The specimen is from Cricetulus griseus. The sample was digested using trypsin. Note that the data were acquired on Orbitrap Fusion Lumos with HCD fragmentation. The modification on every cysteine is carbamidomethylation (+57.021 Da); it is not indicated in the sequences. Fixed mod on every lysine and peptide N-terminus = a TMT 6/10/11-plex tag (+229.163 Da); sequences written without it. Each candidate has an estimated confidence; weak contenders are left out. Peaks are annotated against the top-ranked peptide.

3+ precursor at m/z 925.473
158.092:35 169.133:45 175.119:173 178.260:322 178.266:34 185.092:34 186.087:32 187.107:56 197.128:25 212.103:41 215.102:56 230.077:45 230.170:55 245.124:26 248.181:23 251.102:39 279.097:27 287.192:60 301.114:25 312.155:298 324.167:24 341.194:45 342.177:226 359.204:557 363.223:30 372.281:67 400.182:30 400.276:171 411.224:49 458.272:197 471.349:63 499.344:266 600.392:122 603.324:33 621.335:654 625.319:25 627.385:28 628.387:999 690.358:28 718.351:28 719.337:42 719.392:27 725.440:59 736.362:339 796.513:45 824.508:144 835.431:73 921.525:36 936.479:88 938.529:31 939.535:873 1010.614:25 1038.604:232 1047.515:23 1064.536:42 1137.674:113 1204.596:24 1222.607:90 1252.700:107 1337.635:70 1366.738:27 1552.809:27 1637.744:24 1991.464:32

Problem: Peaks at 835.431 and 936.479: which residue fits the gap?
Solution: Taking the difference yields 101.048, in agreement with threonine (T), residue mass 101.048.

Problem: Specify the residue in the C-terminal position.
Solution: R (arginine).

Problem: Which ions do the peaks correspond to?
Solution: y1-NH3 (158.092), int PV-CO (169.133), y1 (175.119), int PS (185.092), int NA (186.087), int VD-CO (187.107), int PV (197.128), int VD (215.102), int DN (230.077), cleaved tag (230.170), y2-NH3 (245.124), int N[Deamidated]Y-CO (251.102), int N[Deamidated]Y (279.097), b1 (287.192), int DNA (301.114), int PVD (312.155), y3-H2O (341.194), y3-NH3 (342.177), y3 (359.204), a2 (372.281), int VDNA (400.182), b2 (400.276), int PVDV (411.224), y4 (458.272), a3 (471.349), b3 (499.344), a4 (600.392), y5-H2O (603.324), y5 (621.335), int PVDVVD (625.319), b4 (628.387), y6-H2O (718.351), y6-NH3 (719.337), b5 (725.440), y6 (736.362), a6 (796.513), b6 (824.508), y7 (835.431), b7-H2O (921.525), y8 (936.479), b7 (939.535), a8 (1010.614), b8 (1038.604), y9-NH3 (1047.515), y9 (1064.536), b9 (1137.674), y11-H2O (1204.596), y11 (1222.607), b10 (1252.700), y12 (1337.635), b11 (1366.738), b13 (1552.809), y15 (1637.744)

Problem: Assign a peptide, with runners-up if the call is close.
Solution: GLVEPVDVVDNADGTQTVN[Deamidated]YVPSR
Confidence in the match: 0.99